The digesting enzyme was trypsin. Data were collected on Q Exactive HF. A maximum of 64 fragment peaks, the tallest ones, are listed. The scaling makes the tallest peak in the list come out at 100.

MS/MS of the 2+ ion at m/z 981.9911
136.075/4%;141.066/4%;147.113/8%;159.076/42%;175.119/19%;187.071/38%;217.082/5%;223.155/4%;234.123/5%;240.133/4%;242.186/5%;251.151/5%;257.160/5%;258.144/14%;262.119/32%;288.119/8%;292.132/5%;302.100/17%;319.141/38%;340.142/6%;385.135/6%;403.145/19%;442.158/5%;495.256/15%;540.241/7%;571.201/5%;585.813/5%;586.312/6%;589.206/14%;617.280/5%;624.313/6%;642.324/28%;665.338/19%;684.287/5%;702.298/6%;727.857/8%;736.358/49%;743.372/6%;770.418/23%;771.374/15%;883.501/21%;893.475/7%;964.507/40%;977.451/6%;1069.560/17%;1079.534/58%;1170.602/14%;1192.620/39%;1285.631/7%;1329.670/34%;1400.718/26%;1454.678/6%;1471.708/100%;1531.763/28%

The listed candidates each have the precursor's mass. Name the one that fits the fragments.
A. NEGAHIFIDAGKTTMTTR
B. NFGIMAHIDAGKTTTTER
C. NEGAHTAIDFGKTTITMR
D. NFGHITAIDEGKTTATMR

Pick B, NFGIMAHIDAGKTTTTER. Matched b and y ions per candidate: 1 for A, 11 for B, 1 for C and 5 for D.

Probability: 0.99
Annotation: 175.119 [y1], 893.475 [y8], 964.507 [y9], 1079.534 [y10], 1192.620 [y11], 1329.670 [y12], 665.338 [y12²⁺], 1400.718 [y13], 1531.763 [y14], 262.119 [b2], 319.141 [b3], 617.280 [b6-NH3], 234.123 [a2], 257.160 [int(AGK)], 340.142 [int(MAH)]